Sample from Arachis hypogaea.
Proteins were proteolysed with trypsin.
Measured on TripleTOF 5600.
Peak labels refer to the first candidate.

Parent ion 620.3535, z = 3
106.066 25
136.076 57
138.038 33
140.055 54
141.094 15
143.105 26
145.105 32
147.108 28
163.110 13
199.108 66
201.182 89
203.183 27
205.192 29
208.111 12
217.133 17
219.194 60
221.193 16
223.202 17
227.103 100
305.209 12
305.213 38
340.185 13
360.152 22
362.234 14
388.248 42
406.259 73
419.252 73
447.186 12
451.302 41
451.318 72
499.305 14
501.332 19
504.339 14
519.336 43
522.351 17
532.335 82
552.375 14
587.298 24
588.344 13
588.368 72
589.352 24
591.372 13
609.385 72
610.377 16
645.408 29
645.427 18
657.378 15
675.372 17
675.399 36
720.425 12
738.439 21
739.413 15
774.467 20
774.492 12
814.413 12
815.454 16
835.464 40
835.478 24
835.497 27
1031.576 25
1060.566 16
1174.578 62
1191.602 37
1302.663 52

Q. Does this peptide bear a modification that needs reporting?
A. Yes. To be listed: an iTRAQ 8-plex tag on the N-terminus and an iTRAQ 8-plex tag on K11.

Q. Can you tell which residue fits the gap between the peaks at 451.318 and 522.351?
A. gap=71.033; residue=alanine (A); residue mass=71.037

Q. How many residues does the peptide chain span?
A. 11 residues.

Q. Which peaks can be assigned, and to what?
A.
451.318	y1 +K[+304.2054]
522.351	y2 +A
419.252	b1 +[+304.2054]-N
532.335	b2 +L
645.427	b3 +L
774.467	b4 +E
504.339	a2
136.076	Y immonium
305.213	whole tag

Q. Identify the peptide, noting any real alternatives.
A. [+304.2054]-NLLETAYNNAK[+304.2054] (99%)

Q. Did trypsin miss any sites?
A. No.

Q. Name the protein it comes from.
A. C2H2-type domain-containing protein (Ahy_A07g033220, A0A445C8I5), residues 1056 to 1066 (shared; other genes: 1).

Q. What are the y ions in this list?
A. y1 and y2.

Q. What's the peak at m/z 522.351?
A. The ion y2 gives the peak at m/z 522.351; it corresponds to the last 2 residues (AK), charge 1+.